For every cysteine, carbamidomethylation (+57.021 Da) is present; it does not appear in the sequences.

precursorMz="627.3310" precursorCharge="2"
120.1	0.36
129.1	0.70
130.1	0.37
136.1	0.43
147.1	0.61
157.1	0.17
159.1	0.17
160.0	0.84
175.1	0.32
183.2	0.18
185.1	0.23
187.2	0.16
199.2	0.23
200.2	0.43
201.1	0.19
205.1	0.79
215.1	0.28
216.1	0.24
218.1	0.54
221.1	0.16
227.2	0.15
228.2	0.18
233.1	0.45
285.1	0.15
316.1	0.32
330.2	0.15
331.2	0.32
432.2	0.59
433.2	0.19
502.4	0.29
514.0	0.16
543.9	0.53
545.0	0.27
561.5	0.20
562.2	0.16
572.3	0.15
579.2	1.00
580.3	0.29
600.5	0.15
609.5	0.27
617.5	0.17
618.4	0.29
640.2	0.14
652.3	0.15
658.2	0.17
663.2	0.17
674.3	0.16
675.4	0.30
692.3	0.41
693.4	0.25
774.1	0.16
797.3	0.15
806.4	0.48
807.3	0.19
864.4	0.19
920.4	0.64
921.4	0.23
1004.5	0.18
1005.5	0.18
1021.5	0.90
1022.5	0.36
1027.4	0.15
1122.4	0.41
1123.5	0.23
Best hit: MTTNNIFTIAK (confident)
Modified residues: none
Formula: C55H92N14O17S
Theoretical neutral mass: 1252.6486 Da
Matched intensity: 54%
Bond coverage: 10 of 10
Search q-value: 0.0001
Protein match: AP complex subunit beta (AP-1-2beta, Q24253)
Observed mass: 1252.647 Da
Order not shown by the fragments: none
Interpreted peaks: y1 147.1, y2 218.1, y3 331.2, y4 432.2, y5 579.2, y6 692.3, y7 806.4, y8 920.4, y9 1021.5, y10 1122.4, b2 233.1, y6-H2O 674.3, y9-NH3 1004.5, b2-H2O 215.1, b3-H2O 316.1, b6-NH3 658.2, a2 205.1, b5 or y5-NH3 562.2, b6 or y6-NH3 675.4, prec-H2O 2+ 618.4, imm F 120.1, y4 isotope 433.2, y5 isotope 580.3, y7 isotope 807.3, y8 isotope 921.4, y9 isotope 1022.5, y10 isotope 1123.5

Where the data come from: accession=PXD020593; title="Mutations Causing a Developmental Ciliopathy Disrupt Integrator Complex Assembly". Species listed for the study: Drosophila melanogaster and Homo sapiens. The sample: strain: S2. The sample was digested using trypsin. Measured on Orbitrap Fusion. Fragments were measured at unit resolution, so match them within 0.5 m/z.